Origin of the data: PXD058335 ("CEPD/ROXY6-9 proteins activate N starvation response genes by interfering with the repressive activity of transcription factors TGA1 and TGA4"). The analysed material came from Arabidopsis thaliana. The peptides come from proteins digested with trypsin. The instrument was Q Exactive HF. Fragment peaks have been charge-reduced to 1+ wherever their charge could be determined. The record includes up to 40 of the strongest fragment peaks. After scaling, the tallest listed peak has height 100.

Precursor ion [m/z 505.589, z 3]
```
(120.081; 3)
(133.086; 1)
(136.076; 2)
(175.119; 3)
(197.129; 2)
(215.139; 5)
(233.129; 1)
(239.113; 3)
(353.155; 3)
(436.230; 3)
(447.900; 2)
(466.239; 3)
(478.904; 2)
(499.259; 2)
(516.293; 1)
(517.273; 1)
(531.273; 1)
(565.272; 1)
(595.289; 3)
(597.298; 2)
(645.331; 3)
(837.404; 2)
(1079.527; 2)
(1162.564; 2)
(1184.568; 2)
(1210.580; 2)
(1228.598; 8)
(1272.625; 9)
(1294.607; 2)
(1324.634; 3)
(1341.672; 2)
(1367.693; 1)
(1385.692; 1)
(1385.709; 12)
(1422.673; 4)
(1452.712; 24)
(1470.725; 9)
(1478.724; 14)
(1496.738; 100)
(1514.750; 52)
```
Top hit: unknown
Precursor neutral mass: 1513.745 Da